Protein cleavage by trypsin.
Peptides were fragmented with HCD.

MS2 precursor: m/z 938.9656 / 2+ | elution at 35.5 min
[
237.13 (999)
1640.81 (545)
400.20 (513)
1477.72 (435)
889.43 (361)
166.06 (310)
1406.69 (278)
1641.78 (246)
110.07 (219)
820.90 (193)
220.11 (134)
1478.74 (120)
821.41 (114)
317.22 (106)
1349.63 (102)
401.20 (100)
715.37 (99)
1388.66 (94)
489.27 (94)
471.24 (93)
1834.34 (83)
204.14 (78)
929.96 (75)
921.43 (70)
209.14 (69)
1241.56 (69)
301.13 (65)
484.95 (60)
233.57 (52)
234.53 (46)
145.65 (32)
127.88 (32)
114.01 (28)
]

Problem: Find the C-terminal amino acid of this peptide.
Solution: The residue is lysine (K).

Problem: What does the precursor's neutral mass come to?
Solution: With 1.00728 as the proton mass, (m/z − 1.00728) × 2 = 1875.917 Da.

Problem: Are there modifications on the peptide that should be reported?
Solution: Yes; deamidation on N7.

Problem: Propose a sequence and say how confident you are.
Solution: VHYAGYN(deam)VTRPEGDLGK (very strong, 99%)

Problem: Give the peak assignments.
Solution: y2 +GK = 204.14 | y3 +L = 317.22 | y5 +GD = 489.27 | y7 +PE = 715.37 | y13 = 1406.69 | y14 +A = 1477.72 | y15 +Y = 1640.81 | y15++ = 820.90 | y16++ +H = 889.43 | b2 +VH = 237.13 | b3 +Y = 400.20 | b4 +A = 471.24 | b12 = 1388.66 | a2 = 209.14 | prec-H2O++ = 929.96 | internal-HY = 301.13 | immonium H = 110.07